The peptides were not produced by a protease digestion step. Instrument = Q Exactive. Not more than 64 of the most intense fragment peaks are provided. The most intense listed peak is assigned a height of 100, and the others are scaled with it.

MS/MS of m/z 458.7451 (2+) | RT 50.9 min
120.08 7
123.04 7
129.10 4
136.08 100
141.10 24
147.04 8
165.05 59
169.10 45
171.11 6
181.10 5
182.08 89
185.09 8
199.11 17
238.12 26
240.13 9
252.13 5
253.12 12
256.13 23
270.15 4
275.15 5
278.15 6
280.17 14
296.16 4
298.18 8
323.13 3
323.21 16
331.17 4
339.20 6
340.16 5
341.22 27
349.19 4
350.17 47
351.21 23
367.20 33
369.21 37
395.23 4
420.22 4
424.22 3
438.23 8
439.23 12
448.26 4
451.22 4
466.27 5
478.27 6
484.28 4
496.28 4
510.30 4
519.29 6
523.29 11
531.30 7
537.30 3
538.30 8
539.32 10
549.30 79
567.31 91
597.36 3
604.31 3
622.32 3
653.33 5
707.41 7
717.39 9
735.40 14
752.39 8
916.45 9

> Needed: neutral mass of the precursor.
915.476 Da, obtained as 2 × (m/z − 1.00728).

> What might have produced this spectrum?
APSIPTPAY
Chance of being right: 90%
Also possible: PASIPTPAY (confidence 5%)

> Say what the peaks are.
182.08 y1
253.12 y2
350.17 y3
451.22 y4
169.10 b2
256.13 b3
369.21 b4
466.27 b5
567.31 b6
735.40 b8
238.12 b3-H2O
351.21 b4-H2O
448.26 b5-H2O
549.30 b6-H2O
717.39 b8-H2O
141.10 a2
341.22 a4
539.32 a6
707.41 a8
171.11 internal PT-CO
181.10 internal PT-H2O
185.09 internal PS
199.11 internal PT
252.13 internal TPA-H2O
270.15 internal TPA
278.15 internal PTP-H2O
280.17 internal PSI-H2O
296.16 internal PTP
298.18 internal PSI
367.20 internal PTPA
395.23 internal PSIP
496.28 internal PSIPT
136.08 imm. Y

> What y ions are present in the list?
y1, y2, y3 and y4.